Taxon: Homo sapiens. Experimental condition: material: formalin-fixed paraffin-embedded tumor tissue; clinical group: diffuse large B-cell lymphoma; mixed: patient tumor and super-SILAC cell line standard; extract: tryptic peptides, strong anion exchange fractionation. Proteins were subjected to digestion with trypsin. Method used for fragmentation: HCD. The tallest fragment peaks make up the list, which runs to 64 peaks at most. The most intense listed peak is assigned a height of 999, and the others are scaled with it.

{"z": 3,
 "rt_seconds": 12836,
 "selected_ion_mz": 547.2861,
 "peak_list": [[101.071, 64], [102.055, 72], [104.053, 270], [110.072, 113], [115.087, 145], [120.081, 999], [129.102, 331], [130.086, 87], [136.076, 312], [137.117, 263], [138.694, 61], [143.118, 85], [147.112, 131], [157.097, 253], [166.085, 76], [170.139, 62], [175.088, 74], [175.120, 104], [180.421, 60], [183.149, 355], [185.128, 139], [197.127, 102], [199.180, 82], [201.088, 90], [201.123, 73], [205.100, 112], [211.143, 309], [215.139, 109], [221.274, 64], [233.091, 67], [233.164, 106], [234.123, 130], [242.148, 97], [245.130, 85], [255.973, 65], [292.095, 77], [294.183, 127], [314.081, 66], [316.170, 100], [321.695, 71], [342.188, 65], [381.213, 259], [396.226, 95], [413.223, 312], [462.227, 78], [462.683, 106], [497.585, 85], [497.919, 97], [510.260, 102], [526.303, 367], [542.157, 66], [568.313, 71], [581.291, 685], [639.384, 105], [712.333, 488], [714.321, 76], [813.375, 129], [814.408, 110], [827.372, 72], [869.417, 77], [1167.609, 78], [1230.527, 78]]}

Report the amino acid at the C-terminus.
Lysine, written K.

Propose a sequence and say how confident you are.
LPLMALSTTMAESFK
Reliability: secure, 99%
Competing matches: n/a

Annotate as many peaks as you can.
102.055: immonium E, 104.053: immonium M, 120.081: immonium F, 129.102: y1-H2O, 130.086: y1-NH3, 147.112: y1, 183.149: a2, 185.128: int. AL, 201.088: int. AE, 201.123: int. LS, 211.143: b2, 245.130: int. LM, 294.183: y2, 316.170: int. LMA, 381.213: y3, 413.223: int. PLMA, 510.260: y4, 526.303: b5, 581.291: y5, 639.384: b6, 712.333: y6, 813.375: y7

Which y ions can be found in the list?
y1, y2, y3, y4, y5, y6 and y7.